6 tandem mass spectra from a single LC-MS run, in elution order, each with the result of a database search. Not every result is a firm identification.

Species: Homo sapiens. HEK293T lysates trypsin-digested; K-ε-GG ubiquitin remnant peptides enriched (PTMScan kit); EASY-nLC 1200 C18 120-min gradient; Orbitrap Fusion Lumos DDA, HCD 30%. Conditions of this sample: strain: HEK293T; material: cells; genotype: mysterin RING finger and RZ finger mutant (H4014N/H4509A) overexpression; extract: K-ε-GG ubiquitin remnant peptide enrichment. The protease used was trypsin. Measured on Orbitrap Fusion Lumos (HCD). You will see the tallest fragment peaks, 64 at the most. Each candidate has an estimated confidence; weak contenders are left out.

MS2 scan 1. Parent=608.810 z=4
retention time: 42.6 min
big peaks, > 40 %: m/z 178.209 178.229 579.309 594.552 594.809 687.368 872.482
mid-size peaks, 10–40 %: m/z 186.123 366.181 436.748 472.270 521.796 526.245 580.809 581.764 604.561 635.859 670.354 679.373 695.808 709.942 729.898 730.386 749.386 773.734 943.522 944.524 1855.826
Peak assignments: {"687.368": "y(6)", "872.482": "y(8)", "436.748": "y(8)²⁺", "943.522": "y(9)", "472.270": "y(9)²⁺", "521.796": "y(10)²⁺", "579.309": "y(11)²⁺", "635.859": "y(12)²⁺", "679.373": "y(13)²⁺", "729.898": "y(14)²⁺", "581.764": "b(9)²⁺", "695.808": "b(11)²⁺", "670.354": "y(6)-NH3", "604.561": "precursor-NH3⁴⁺", "186.123": "GK internal"}
Suggested sequence: KESK(gg)EEETSIDVAGKPNEVTK - low, 55% or K(gg)ESKEEETSIDVAGKPNEVTK - very low, 35%
Too few site-determining ions to place the modification firmly.
Protein: Monocarboxylate transporter 1 (SLC16A1, P53985)
Organism: Homo sapiens

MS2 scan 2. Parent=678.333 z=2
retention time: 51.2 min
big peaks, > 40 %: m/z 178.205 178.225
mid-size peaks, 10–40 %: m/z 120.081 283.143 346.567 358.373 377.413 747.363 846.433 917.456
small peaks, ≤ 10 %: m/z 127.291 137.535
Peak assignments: {"747.363": "y(7)", "846.433": "y(8)", "917.456": "y(9)", "283.143": "a(2)", "120.081": "imm. F"}
Suggested sequence: FYQAVAATAGK(gg)D - high, 90%
Calculated monoisotopic mass: 1354.6517 Da
Protein: Uncharacterized protein C14orf119 (C14orf119, Q9NWQ9)
Organism: Homo sapiens
Stretches of unproven order: F1-Q3, A6-D12

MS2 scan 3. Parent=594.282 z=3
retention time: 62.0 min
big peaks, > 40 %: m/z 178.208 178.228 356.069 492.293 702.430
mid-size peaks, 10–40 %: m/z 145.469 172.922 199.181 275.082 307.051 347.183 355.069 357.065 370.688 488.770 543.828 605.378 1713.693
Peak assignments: {"492.293": "y(4)", "605.378": "y(5)", "702.430": "y(6)", "275.082": "b(2)"}
Suggested sequence: C(cam)NIC(cam)K(gg)EC(cam)PIIGFR - high, 90%
Calculated monoisotopic mass: 1779.8219 Da
Protein: Dystrophin (DMD, P11532)
Organism: Homo sapiens
Stretches of unproven order: C1-N2, I3-C7, I10-R13

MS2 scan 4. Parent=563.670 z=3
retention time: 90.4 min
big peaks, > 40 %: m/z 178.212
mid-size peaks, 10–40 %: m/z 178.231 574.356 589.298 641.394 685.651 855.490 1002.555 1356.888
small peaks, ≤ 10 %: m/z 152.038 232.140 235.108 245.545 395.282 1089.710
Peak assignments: {"574.356": "y(6)", "641.394": "b(5)", "855.490": "b(7)", "1002.555": "b(8)"}
Suggested sequence: VK(gg)SVLVDFLIGSGLK - high, 90%
Calculated monoisotopic mass: 1687.9873 Da
Protein: Inositol-3-phosphate synthase 1 (ISYNA1, Q9NPH2)
Organism: Homo sapiens
Stretches of unproven order: V1-L5, V6-D7, I10-K15

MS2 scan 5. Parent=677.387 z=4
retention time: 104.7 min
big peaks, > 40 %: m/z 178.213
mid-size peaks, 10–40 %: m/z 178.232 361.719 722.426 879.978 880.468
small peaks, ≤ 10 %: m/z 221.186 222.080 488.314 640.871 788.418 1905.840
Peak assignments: {"488.314": "y(4)", "722.426": "y(6)", "361.719": "y(6)²⁺", "879.978": "b(15)²⁺"}
Suggested sequence: FPETYHHVLHSLLLAIIPHVTIR - low, 60%

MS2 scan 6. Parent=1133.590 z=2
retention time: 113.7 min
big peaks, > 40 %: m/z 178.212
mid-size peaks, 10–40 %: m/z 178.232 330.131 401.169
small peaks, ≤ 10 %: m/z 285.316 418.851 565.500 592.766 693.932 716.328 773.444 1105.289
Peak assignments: {"773.444": "y(9)", "330.131": "b(3)", "401.169": "b(4)", "716.328": "b(7)-H2O"}
Suggested sequence: (ac)-TDAAVSFAK(gg)DFLAGGVAAAISK - low, 55%